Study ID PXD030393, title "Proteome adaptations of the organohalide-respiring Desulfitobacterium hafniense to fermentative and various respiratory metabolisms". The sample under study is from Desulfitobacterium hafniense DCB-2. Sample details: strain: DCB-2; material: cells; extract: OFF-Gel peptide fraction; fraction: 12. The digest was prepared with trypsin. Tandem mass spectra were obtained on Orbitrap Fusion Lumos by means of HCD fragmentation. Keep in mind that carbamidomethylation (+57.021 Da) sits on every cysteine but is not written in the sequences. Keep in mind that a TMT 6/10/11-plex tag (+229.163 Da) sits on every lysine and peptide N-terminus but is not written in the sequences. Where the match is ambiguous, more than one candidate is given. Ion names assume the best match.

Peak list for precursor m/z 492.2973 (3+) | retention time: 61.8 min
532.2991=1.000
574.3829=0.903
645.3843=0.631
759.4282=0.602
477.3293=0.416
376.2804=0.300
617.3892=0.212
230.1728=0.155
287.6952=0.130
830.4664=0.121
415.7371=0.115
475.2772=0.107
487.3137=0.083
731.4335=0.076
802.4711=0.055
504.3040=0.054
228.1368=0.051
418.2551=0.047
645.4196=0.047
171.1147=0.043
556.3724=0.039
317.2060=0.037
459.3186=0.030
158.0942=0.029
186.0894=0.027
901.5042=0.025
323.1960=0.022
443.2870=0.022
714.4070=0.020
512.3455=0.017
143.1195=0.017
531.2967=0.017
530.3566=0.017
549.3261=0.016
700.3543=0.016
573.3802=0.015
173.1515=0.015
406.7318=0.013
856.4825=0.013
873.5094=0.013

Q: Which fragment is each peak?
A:
143.1195  internal GL-CO
158.0942  internal NA-CO
171.1147  internal GL
186.0894  internal NA
228.1368  internal LN
230.1728  intact tag
287.6952  y3++
317.2060  b1
376.2804  y1
418.2551  b2
459.3186  y2-H2O
475.2772  b3
477.3293  y2
504.3040  a4
532.2991  b4
556.3724  y3-H2O
574.3829  y3
617.3892  a5
645.3843  b5
645.4196  y4
731.4335  a6
759.4282  b6
802.4711  a7
830.4664  b7
873.5094  a8
901.5042  b8

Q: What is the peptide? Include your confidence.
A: STGGLNAAPTK
Confidence: almost certain

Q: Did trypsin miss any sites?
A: No missed cleavages.

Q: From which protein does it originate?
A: Urocanate reductase (Dhaf_4309, B8FUP4), residues 85 to 95.